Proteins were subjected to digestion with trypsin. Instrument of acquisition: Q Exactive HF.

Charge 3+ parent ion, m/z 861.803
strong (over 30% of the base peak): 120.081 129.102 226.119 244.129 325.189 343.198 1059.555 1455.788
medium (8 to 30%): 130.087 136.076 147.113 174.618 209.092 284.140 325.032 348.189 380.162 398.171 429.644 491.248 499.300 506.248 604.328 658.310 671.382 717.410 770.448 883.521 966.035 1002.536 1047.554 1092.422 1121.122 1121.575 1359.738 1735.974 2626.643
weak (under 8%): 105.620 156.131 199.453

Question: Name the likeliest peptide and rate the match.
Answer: DKVFYSFLKPWLGDGLLLSAGEK (very strong, 99%)

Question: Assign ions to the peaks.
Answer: 147.113 [y1]; 491.248 [y5]; 604.328 [y6]; 717.410 [y7]; 1002.536 [y10]; 1059.555 [y11]; 1455.788 [y14]; 966.035 [y18(2+)]; 1047.554 [y19(2+)]; 1121.122 [y20(2+)]; 244.129 [b2]; 343.198 [b3]; 129.102 [y1-18]; 130.087 [y1-17]; 226.119 [b2-18]; 325.189 [b3-18]; 284.140 [PW internal]; 348.189 [SFL internal]; 380.162 [FYS-18 internal]; 398.171 [FYS internal]; 120.081 [Imm-F]; 136.076 [Imm-Y]